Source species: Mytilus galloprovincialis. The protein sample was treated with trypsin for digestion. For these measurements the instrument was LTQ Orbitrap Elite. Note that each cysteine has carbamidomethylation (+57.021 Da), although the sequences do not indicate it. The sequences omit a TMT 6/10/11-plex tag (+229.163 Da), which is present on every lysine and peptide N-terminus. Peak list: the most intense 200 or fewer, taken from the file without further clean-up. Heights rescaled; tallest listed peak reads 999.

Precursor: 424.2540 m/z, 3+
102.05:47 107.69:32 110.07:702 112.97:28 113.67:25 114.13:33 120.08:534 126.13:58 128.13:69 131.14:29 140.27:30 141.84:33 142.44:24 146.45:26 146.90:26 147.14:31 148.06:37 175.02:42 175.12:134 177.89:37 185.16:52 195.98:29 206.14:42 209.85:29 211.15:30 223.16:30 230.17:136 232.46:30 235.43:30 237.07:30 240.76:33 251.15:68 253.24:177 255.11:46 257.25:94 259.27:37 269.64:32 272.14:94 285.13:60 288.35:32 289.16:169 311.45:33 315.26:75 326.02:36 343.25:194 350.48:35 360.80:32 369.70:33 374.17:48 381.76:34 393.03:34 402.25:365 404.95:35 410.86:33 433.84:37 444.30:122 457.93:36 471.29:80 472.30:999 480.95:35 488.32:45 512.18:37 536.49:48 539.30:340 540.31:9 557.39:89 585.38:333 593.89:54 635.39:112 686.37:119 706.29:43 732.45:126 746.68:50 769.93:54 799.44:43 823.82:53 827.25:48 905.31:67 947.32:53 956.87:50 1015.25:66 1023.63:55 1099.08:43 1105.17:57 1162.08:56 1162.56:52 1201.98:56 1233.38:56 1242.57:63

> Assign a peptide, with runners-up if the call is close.
LEIFHLNR
Conf.: 99%

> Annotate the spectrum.
472.30  b2
110.07  immonium H
120.08  immonium F
402.25  y3
539.30  y4
585.38  b3
343.25  b1
289.16  y2
230.17  intact tag
175.12  y1
732.45  b4
444.30  a2
686.37  y5
272.14  y2-NH3
557.39  a3
315.26  a1
128.13  tag reporter
251.15  HL internal
285.13  FH internal
126.13  tag reporter
102.05  immonium E
223.16  HL-CO internal
131.14  tag reporter
540.31  y4 iso1

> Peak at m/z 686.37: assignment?
That's y5 at m/z 686.37, in other words the last 5 residues (FHLNR), charge 1+.

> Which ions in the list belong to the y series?
y1, y2, y3, y4 and y5.

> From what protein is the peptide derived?
Deleted in malignant brain tumors 1 protein (MGAL_10B091595, A0A8B6G338), residues 574 to 581.

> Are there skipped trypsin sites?
None.